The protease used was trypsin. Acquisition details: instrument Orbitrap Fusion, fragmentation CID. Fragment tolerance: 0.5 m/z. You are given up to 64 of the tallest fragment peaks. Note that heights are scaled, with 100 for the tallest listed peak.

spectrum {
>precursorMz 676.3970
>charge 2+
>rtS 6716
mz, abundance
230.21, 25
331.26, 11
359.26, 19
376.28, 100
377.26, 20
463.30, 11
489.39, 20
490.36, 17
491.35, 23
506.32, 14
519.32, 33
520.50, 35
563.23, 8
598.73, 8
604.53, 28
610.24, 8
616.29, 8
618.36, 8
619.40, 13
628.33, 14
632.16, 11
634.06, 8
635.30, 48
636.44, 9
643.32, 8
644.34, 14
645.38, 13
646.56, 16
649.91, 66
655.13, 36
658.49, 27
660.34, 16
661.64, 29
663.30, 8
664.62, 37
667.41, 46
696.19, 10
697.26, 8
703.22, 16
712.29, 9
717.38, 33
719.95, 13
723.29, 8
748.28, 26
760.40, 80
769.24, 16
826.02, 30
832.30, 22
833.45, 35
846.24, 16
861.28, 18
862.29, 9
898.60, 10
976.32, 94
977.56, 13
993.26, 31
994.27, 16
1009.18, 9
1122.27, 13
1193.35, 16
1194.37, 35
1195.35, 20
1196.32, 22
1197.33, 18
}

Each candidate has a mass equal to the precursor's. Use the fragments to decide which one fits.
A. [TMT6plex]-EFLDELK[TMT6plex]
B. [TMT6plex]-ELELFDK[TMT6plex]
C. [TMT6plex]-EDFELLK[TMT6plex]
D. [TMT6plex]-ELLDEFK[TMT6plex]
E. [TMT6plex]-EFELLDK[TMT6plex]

Candidate E. b and y ions matched to peaks: 9 for A, 6 for B, 5 for C, 4 for D and 12 for E.

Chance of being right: 99%
Ions assigned: y1 376.28, b6 976.32, b3 635.30, precursor-H2O(2+) 667.41, y4 717.38, y6 993.26, y3 604.53, b4 748.28, y2 491.35, y1 isotope 377.26, b5 861.28, y6 isotope 994.27, y5 846.24, b2 506.32, a1 331.26, b3 isotope 636.44, b5 isotope 862.29, b3-NH3 618.36